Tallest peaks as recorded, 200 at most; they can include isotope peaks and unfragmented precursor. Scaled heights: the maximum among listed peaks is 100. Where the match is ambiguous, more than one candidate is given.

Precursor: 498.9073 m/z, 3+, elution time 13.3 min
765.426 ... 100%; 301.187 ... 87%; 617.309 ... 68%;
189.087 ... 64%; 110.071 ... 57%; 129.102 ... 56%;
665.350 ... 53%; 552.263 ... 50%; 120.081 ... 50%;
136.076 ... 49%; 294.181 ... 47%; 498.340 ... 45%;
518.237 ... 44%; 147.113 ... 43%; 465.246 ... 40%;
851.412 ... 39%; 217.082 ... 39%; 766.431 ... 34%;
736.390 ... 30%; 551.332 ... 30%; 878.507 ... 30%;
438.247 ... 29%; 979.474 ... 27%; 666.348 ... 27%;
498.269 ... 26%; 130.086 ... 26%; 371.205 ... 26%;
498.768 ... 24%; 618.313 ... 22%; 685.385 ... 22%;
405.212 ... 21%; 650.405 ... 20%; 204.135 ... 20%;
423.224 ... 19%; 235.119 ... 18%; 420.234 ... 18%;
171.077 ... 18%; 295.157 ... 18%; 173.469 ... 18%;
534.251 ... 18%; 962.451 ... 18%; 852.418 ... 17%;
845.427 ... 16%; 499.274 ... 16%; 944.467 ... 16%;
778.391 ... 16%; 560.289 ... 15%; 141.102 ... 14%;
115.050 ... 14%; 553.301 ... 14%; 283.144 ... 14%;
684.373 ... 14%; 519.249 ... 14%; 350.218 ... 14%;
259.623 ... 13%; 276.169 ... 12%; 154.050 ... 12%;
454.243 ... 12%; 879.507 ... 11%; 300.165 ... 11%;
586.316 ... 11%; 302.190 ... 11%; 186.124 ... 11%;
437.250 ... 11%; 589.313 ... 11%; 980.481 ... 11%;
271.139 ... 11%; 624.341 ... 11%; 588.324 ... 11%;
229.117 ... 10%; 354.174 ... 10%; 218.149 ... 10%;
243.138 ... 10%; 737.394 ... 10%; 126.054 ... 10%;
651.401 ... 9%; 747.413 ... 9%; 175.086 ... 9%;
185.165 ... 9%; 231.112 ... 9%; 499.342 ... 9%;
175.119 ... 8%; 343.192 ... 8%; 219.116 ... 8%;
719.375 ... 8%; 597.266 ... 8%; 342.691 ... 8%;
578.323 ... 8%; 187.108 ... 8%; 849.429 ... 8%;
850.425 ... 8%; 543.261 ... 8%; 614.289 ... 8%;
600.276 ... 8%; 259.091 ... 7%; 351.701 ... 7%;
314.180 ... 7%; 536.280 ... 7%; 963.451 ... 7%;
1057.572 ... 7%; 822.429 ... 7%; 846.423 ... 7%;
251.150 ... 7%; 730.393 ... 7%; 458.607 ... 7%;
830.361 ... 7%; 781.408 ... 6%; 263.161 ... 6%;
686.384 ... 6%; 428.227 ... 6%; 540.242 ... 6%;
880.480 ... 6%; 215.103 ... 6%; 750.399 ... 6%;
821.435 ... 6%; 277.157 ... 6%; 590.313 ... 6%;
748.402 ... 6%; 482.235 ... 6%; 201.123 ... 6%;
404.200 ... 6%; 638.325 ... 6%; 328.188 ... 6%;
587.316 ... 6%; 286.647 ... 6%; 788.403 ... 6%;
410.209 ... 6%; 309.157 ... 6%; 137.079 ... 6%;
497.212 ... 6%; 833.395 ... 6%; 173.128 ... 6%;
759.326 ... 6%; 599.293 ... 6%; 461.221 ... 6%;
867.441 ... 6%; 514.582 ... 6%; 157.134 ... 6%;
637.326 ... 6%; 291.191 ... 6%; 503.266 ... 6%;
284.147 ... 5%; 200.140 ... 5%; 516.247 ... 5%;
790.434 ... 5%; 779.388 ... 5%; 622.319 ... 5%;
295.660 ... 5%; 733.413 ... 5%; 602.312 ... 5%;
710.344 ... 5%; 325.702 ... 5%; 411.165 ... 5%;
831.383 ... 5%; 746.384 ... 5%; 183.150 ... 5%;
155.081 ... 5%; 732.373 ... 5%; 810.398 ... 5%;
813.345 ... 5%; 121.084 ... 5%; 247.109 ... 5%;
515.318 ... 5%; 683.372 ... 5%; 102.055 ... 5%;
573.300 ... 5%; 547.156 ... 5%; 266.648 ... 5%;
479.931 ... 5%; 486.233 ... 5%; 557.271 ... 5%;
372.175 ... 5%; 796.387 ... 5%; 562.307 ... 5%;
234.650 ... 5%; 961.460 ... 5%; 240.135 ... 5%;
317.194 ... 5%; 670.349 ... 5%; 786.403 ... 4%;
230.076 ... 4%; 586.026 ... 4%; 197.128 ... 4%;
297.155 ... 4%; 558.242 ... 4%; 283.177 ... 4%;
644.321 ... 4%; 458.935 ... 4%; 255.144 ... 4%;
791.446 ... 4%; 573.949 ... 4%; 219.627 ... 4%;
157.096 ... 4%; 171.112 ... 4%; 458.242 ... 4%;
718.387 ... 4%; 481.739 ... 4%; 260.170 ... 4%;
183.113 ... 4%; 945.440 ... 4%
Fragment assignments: 189.09 a2 | 129.10 y1-H2O | 665.35 y5 | 552.26 y4 | 120.08 imm(F) | 294.18 y2 | 147.11 y1 | 851.41 y7 | 217.08 b2 | 736.39 y6 | 979.47 y8 | 666.35 y5 isotope | 130.09 y1-NH3 | 405.21 y3-H2O | 423.22 y3 | 534.25 y4-H2O | 962.45 y8-NH3 | 852.42 y7 isotope | 276.17 y2-H2O | 980.48 y8 isotope | 737.39 y6 isotope | 963.45 y8-NH3 isotope | 830.36 b7 | 428.23 internal GK(gg)Q | 277.16 y2-NH3 | 759.33 b6 | 813.35 b7-NH3 | 121.08 imm(F) isotope | 102.06 imm(E) | 486.23 internal K(gg)QD | 557.27 internal EGK(gg)Q | 372.18 internal LEE | 961.46 y8-H2O
Assignment: SEGK(gg)QDALEEFK [near certain]
Modified residues: a diglycine remnant of ubiquitin on K4; Calculated monoisotopic mass: 1493.6998 Da; Intensity explained: 28%; Bonds covered: 9 of 11; Species: Mus musculus; Measured neutral mass: 1493.700 Da; Residues whose order the peaks leave open: S1-E2, G3-K4

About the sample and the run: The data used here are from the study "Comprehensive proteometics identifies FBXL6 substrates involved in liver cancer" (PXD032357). Sampled organism(s): Mus musculus. Tissue ground in liquid nitrogen, lysed in 8 M urea with protease inhibitors and sonicated; proteins digested and ubiquitinated peptides enriched for label-free quantitative ubiquitomics on an Orbitrap Fusion. The sample: material: liver tissue; health: normal tissue. Cleavage enzyme: trypsin. Instrument = Orbitrap Fusion; fragmentation = HCD.